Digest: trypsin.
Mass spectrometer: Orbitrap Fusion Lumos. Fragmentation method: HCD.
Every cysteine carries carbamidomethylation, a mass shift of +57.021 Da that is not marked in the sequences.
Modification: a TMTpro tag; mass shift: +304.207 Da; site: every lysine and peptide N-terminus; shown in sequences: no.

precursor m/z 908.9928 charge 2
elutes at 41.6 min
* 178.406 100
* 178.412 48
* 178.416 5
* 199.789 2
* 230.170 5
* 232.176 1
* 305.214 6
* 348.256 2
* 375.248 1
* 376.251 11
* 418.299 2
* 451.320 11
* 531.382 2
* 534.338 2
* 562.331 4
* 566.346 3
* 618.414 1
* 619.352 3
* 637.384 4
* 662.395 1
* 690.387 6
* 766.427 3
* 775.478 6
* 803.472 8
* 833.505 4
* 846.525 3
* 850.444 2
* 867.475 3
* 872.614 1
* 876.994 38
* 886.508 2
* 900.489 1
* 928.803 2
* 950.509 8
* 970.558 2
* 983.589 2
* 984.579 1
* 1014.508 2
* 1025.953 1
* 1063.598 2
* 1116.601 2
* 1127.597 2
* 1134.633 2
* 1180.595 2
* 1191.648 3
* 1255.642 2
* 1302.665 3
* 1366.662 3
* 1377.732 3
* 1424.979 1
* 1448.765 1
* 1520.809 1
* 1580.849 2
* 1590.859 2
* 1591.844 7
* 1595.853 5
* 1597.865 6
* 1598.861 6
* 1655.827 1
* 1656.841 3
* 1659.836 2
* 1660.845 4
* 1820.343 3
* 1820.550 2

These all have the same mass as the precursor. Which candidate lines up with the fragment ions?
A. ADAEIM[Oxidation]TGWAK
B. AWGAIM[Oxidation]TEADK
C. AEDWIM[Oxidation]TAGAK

The answer is B. Matched ions (b and y): 3 for A, 16 for B and 3 for C.

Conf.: 99%
Assignments: 305.214 is tag ion; 348.256 is a1; 376.251 is b1; 451.320 is y1; 534.338 is a2; 562.331 is b2; 566.346 is y2; 619.352 is b3; 637.384 is y3; 662.395 is a4; 690.387 is b4; 766.427 is y4; 775.478 is a5; 803.472 is b5; 850.444 is y5-NH3; 867.475 is y5; 876.994 is prec-CH4SO++; 886.508 is b6-CH4SO; 950.509 is b6; 1014.508 is y6; 1063.598 is y7-CH4SO; 1116.601 is b8-CH4SO; 1127.597 is y7; 1134.633 is y8-CH4SO; 1180.595 is b8; 1191.648 is y9-CH4SO; 1255.642 is y9; 1302.665 is b10-CH4SO; 1366.662 is b10; 1377.732 is y10-CH4SO
Probably mixed in: VLTLDHPDAVK [z=2] - 618.414 is b3; 833.505 is y5; 846.525 is b5; 970.558 is y6; 983.589 is b6